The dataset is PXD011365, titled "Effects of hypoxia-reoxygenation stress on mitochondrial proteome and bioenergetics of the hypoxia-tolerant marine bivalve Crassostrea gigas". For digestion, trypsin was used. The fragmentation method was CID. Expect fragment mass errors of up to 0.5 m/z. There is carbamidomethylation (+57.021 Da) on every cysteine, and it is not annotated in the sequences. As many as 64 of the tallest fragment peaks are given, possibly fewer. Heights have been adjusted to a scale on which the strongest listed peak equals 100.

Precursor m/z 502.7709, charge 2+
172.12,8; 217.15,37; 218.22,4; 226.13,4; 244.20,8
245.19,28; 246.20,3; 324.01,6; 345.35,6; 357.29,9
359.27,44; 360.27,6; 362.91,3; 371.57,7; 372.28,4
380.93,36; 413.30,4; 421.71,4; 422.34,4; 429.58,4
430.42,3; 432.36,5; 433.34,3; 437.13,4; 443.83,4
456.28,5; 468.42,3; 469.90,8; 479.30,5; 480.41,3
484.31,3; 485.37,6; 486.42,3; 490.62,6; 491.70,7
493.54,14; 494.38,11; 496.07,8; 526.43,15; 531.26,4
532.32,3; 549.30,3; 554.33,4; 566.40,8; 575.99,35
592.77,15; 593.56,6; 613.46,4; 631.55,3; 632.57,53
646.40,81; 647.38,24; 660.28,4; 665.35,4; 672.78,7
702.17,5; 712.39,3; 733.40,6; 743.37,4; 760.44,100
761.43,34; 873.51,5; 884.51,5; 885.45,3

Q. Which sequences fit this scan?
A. MINPGFGIR
Posterior probability: 99%

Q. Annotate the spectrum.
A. y7 = 760.44, y6 = 646.40, b3 = 359.27, a2 = 217.15, y7 2+ = 380.93, y7 isotope = 761.43, b2 = 245.19, y6 isotope = 647.38, p-H2O 2+ = 493.54, y3 = 345.35, b3 isotope = 360.27, b4 = 456.28, y8 = 873.51, b6 = 660.28, y5 = 549.30

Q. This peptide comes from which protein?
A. Glutamate receptor-interacting protein 1 (CGI_10026499, K1S0N3), residues 1044 to 1052 (shared; other genes: 1).

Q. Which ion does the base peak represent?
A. m/z 760.44: y7, the last 7 residues (NPGFGIR), charge 1+.